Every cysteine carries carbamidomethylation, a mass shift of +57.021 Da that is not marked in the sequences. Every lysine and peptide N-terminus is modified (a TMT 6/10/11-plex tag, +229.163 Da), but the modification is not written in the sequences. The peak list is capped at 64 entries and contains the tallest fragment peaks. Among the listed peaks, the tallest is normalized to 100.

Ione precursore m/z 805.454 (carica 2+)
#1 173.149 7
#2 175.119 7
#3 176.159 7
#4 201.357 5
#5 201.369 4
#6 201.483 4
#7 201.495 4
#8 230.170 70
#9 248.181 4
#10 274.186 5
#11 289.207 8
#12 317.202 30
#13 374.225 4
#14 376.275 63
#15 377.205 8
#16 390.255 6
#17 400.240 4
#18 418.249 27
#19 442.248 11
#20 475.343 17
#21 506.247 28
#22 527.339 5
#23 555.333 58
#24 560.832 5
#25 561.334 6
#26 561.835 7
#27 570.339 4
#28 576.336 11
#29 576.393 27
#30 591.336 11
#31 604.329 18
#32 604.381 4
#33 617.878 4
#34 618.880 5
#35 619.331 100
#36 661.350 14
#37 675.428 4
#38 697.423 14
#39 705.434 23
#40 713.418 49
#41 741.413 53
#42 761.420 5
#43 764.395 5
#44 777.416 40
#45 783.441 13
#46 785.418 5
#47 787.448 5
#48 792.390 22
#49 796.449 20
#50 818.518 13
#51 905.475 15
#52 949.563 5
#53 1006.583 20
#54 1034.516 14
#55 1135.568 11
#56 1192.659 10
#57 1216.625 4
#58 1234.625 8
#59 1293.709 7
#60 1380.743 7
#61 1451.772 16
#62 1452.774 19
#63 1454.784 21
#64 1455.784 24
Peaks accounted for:
y1+ +K 376.275
y2+ +V 475.343
y3+ +T 576.393
y4+ +E 705.434
y5+ +I 818.518
y6+ +M 949.563
y7+ +G 1006.583
y8+ +W 1192.659
y9+ +T 1293.709
b1+ +S 317.202
b2+ +T 418.249
b3+ +W 604.329
b4+ +G 661.350
b5+ +M 792.390
b6+ +I 905.475
b7+ +E 1034.516
b8+ +T 1135.568
b9+ +V 1234.625
b2-H2O+ 400.240
b9-H2O+ 1216.625
a1+ 289.207
a2+ 390.255
a3+ 576.336
a5+ 764.395
precursor-H2O++ 796.449
whole tag 230.170
Best hit: STWGMIETVK
Probability correct: 99%
Mods: only the fixed ones
Formula: C67[13C]8H122N14[15N]2O20S
Theoretical neutral mass: 1608.8951 Da
Intensity explained: 45%
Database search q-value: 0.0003
Protein's organism: Oceanidesulfovibrio marinus
Observed mass: 1608.893 Da
Stretches of unproven order: none

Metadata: The biological source of the sample is Oceanidesulfovibrio marinus. Conditions of this sample: run type: fraction series; strain: CS1; material: cells. Proteins were proteolysed with trypsin. Recorded with HCD fragmentation (instrument: Q Exactive Plus).